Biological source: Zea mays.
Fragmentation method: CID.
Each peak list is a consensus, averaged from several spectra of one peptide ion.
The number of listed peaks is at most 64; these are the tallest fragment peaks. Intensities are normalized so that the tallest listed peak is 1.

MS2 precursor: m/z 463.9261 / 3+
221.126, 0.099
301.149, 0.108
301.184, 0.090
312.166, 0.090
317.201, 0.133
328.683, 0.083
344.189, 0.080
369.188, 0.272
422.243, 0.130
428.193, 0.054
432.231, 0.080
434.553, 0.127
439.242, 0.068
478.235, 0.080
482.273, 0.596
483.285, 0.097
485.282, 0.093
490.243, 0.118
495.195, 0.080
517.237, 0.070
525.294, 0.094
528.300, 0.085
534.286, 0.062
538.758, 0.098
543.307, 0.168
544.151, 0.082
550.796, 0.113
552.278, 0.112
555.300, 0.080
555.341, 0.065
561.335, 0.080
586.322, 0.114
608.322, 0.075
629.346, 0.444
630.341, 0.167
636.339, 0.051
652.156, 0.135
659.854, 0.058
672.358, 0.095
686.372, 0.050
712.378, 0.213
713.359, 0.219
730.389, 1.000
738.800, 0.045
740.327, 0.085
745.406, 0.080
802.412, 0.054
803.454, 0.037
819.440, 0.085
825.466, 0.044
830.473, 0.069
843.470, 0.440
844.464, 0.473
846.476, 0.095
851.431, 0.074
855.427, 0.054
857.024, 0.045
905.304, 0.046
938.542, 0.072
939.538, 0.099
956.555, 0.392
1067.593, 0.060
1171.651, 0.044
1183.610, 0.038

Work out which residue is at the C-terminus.
R (arginine).

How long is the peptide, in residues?
12 residues long.

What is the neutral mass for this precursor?
With 1.00728 as the proton mass, (m/z − 1.00728) × 3 = 1388.756 Da.

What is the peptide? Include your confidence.
AFSQLLTFLGHR 0.99

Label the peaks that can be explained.
312.166 y(2), 369.188 y(3), 482.273 y(4), 629.346 y(5), 730.389 y(6), 843.470 y(7), 422.243 y(7)^2, 956.555 y(8), 1171.651 y(10), 586.322 y(10)^2, 659.854 y(11)^2, 608.322 b(11)^2, 712.378 y(6)-H2O, 713.359 y(6)-NH3, 825.466 y(7)-H2O, 938.542 y(8)-H2O, 939.538 y(8)-NH3, 1067.593 y(9)-NH3, 534.286 y(9)-NH3^2, 483.285 y(4) iso1, 630.341 y(5) iso1, 844.464 y(7) iso1